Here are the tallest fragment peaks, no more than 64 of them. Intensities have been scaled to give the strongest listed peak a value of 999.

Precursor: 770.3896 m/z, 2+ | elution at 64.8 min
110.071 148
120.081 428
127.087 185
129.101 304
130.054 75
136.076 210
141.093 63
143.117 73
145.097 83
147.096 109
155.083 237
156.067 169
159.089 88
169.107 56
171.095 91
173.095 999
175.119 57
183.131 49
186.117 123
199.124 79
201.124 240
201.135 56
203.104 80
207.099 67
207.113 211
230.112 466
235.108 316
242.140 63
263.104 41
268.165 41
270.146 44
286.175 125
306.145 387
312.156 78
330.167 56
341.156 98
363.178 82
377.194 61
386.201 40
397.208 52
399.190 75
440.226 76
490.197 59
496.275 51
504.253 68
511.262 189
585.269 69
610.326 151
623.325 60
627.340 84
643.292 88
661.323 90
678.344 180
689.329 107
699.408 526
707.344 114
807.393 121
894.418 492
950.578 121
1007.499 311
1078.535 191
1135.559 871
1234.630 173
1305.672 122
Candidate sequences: {"SFAVGALSEMALGMR": "99%"}
Error: +4.0 ppm
Share of listed intensity explained: 40%
Bonds covered: 11 of 14
Order not shown by the fragments: S1-F2, M10-L12
Peak labels: 1135.559 is y11, 894.418 is y8, 120.081 is imm. F, 306.145 is b3, 235.108 is b2, 1007.499 is y9, 207.113 is a2, 1078.535 is y10, 678.344 is y6, 1234.630 is b13, 1305.672 is y13, 807.393 is y7, 661.323 is y6-NH3, 363.178 is y3, 312.156 is int LSE-H2O, 504.253 is y9^2, 175.119 is y1, 330.167 is int LSE

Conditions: The enzyme used for digestion was trypsin.